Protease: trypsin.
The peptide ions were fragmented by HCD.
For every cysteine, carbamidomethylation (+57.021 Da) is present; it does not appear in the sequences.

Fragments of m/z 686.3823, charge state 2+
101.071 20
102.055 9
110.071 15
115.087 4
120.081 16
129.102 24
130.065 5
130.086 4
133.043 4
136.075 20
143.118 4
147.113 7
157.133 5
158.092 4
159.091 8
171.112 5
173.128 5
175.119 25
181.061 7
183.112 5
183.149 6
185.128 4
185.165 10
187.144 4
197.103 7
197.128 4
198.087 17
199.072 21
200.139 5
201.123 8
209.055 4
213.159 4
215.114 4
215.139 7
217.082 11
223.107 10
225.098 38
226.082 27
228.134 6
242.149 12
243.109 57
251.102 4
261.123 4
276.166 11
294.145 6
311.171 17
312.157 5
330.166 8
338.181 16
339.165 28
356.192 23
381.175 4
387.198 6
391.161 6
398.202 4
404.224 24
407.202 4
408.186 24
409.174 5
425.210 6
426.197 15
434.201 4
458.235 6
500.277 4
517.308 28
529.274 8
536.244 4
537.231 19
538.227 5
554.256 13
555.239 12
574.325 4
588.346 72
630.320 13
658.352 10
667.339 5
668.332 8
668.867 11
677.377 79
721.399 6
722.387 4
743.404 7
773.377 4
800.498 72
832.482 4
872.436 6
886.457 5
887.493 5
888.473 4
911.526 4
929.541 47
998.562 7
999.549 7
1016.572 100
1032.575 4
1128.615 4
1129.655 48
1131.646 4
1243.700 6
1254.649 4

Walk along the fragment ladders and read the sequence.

For the precursor at m/z 686.3823 in charge state 2+, the neutral mass is 1370.750 Da.

y series read C-terminus first; origin at water plus a proton (19.018):
y1 175.119: +156.101 = R
y2 276.166: +101.047 = T
y3 404.224: +128.058 = Q
y4 517.308: +113.084 = L/I
y5 588.346: +71.038 = A
y7 800.498: +212.152 = a gap that could be L/I + V
y8 929.541: +129.043 = E
y9 1016.572: +87.031 = S
y10 1129.655: +113.083 = L/I
y11 1243.700: +114.045 = N
End of the y ladder to MH+: 128.06 = Q

b series, read from the N-terminus, starting from a proton (1.007):
b2 243.109: +242.102 = a gap that could be N + Q
b3 356.192: +113.083 = L/I

Putting the steps together: QNLSE(212.152 Da)ALQTR. This is not a full sequence. I and L are not distinguished.

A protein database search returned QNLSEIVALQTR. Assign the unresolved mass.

The gap of 212.152 is IV, calculated 212.152.
Peptide mass: 1370.752 Da (calculated).

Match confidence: 0.99
Peaks accounted for:
- 101.071: a1
- 102.055: immonium E
- 143.118: VA-CO internal
- 157.133: AL-CO internal
- 158.092: y1-NH3
- 171.112: VA internal
- 173.128: LS-CO internal
- 175.119: y1
- 183.112: LS-H2O internal
- 185.128: AL internal
- 185.165: IV-CO internal
- 199.072: SE-H2O internal
- 200.139: NL-CO internal
- 201.123: LS internal
- 213.159: IV internal
- 215.114: a2
- 217.082: SE internal
- 225.098: b2-H2O
- 226.082: b2-NH3
- 228.134: NL internal
- 242.149: LQ internal
- 243.109: b2
- 276.166: y2
- 312.157: LSE-H2O internal
- 330.166: LSE internal
- 338.181: b3-H2O
- 339.165: b3-NH3
- 356.192: b3
- 387.198: y3-NH3
- 404.224: y3
- 425.210: b4-H2O
- 426.197: b4-NH3
- 500.277: y4-NH3
- 517.308: y4
- 554.256: b5-H2O
- 555.239: b5-NH3
- 588.346: y5
- 667.339: b6-H2O
- 677.377: prec-H2O++
- 800.498: y7
- 911.526: y8-H2O
- 929.541: y8
- 998.562: y9-H2O
- 999.549: y9-NH3
- 1016.572: y9
- 1129.655: y10
- 1243.700: y11